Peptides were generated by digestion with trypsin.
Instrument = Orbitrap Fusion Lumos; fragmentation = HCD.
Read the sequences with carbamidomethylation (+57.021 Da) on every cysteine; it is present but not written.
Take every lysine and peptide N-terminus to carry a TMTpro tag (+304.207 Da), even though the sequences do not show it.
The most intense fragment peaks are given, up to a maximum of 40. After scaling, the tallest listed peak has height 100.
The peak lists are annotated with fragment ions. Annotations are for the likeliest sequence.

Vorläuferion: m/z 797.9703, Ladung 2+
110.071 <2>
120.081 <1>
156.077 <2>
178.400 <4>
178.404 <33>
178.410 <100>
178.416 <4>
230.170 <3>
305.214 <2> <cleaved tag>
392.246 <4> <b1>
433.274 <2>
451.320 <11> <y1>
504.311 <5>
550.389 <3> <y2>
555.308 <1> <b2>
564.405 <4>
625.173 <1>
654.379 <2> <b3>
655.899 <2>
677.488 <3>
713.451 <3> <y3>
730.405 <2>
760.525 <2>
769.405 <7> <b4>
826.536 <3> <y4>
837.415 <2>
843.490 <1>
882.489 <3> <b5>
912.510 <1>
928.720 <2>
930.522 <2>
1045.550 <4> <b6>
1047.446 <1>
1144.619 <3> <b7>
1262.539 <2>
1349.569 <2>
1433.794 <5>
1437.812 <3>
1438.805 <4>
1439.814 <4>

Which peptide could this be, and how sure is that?
SYVDLYVK
Assignment confidence: confident
Close rivals: nothing close

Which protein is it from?
DNA topoisomerase 2-beta (TOP2B, Q02880), residues 290 to 297.